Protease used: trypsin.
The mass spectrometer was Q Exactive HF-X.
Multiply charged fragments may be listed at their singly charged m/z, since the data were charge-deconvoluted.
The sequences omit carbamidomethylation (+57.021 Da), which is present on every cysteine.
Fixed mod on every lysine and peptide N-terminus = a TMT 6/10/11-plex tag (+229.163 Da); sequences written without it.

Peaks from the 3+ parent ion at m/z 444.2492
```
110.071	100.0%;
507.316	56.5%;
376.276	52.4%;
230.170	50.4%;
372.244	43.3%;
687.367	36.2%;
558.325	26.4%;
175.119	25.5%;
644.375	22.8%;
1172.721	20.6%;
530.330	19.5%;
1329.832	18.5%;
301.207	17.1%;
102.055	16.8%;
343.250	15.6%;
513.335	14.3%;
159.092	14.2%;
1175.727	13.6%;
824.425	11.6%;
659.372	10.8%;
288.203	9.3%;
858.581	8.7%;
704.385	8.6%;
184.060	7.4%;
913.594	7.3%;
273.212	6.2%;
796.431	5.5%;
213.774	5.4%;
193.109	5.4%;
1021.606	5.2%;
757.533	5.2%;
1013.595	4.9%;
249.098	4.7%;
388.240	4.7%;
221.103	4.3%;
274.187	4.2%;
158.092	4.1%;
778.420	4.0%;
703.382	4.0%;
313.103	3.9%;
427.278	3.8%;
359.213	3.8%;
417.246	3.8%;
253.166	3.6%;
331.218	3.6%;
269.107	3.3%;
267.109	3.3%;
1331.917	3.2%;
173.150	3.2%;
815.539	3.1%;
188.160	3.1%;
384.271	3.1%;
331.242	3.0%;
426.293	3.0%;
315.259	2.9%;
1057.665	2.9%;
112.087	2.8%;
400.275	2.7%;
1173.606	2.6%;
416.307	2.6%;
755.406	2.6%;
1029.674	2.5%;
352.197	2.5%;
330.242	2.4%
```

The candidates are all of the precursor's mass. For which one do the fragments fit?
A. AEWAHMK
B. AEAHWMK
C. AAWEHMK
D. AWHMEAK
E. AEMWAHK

Answer: C

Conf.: 99%
Peak annotations:
imm E 102.06
imm H 110.07
imm W 159.09
tag ion 230.17
int(EH-H2O) 249.10
int(EH) 267.11
int(HM) 269.11
a1 273.21
b1 301.21
b2 372.24
y1 376.28
y2 507.32
a3 530.33
b3 558.33
y3 644.38
a4 659.37
b4 687.37
y4-H2O 755.41
a5 796.43
b5 824.43